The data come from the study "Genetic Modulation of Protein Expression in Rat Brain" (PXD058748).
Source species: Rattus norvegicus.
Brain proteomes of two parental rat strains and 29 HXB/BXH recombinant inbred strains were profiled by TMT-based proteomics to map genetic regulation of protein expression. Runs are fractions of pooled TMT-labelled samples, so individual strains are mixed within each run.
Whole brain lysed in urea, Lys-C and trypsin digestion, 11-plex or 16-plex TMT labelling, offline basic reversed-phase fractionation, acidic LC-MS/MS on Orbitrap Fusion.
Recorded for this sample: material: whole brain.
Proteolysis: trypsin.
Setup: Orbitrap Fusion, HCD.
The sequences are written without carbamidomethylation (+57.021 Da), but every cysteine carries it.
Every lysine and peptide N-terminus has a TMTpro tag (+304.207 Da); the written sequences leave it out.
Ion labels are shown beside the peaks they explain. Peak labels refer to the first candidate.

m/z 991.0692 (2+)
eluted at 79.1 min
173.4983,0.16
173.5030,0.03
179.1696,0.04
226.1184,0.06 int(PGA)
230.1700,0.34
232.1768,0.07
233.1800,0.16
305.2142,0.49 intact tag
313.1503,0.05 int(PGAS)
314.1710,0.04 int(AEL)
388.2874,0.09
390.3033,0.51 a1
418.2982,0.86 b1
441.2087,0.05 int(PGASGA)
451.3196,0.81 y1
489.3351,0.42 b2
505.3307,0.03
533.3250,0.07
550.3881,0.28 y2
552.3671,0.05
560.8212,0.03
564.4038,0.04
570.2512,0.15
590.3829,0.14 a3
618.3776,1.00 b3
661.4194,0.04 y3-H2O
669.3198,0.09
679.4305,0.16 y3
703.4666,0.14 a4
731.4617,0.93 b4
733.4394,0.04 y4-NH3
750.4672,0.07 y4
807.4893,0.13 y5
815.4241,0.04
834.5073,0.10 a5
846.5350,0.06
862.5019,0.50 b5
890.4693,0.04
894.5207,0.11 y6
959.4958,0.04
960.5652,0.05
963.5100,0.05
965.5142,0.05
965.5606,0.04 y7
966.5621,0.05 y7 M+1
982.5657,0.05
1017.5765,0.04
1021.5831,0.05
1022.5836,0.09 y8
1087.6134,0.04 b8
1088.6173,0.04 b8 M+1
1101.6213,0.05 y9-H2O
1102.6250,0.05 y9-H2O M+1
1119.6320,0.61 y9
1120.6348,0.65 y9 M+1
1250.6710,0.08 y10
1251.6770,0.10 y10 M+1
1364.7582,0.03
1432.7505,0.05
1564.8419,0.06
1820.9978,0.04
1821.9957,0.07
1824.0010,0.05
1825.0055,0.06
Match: IAELMPGASGAEVK
Assignment confidence: 0.99
Mods: only the fixed ones | Elemental formula: C75[13C]14H151N17[15N]4O26S | Mass error: +1.4 ppm | Intensity explained: 80% | Backbone bonds with an ion: 13 of 13 | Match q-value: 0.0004 | Protein match: 26S proteasome regulatory subunit 8 (Psmc5, P62198) | Location: 347-360 | Observed mass: 1980.124 Da | Residues whose order the peaks leave open: none